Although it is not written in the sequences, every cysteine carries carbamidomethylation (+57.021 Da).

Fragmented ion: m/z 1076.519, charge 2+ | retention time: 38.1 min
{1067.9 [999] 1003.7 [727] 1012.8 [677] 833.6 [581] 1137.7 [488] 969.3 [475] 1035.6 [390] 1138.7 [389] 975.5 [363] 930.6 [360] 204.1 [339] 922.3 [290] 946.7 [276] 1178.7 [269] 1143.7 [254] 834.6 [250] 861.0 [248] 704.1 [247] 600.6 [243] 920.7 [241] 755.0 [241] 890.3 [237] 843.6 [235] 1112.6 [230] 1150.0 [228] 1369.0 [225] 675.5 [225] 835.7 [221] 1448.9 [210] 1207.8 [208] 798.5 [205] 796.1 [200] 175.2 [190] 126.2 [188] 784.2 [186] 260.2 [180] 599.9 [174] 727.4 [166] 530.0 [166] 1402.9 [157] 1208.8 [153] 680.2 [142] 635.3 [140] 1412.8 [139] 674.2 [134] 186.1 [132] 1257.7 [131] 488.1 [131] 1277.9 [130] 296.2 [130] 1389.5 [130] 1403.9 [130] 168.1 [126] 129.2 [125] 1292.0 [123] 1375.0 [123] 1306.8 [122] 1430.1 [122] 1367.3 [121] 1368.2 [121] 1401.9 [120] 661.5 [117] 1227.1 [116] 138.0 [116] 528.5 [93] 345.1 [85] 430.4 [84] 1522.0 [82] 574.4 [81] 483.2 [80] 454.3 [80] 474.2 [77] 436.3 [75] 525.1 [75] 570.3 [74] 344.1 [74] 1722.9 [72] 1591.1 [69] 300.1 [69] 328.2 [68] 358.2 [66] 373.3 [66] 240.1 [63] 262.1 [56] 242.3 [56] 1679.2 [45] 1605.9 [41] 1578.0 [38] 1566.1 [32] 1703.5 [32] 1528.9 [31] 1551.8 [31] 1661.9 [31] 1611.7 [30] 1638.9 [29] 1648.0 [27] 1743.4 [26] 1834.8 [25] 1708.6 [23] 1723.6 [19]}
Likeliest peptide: KSEETESEEEKETWGLLK - 0.99
PTMs: none | Intensity explained: 27% | Bonds covered: 12 of 17 | Order taken from the database: S7-E8, E12-W14, L17-K18
Annotated peaks: {"129.2": "y1-H2O", "242.3": "y2-H2O", "260.2": "y2", "328.2": "b3-NH3", "345.1": "b3", "373.3": "y3", "430.4": "y4", "474.2": "b4", "920.7": "b8", "969.3": "y16²⁺", "1003.7": "b17²⁺ or y17-H2O²⁺", "1012.8": "y17²⁺", "1067.9": "precursor-H2O²⁺", "1178.7": "b10", "1306.8": "b11", "1448.9": "y12", "1578.0": "y13", "1661.9": "y14-NH3", "1679.2": "y14", "1722.9": "b14"}

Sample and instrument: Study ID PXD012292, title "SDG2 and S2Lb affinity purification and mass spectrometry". The sample material stems from Arabidopsis thaliana. Anti-GFP or anti-MYC trap immunoprecipitation from 10-day-old seedlings in modified RIPA buffer; single SDS-PAGE gel slice, in-gel trypsin/LysC digestion; nanoLC C18 100-min gradient on Orbitrap Fusion, HCD MS/MS in ion trap. Conditions of this sample: material: seedlings; time: 10 days old. Protease for the digest: trypsin. Data were collected on Orbitrap Fusion. MS2 resolution: low (0.5 m/z tolerance).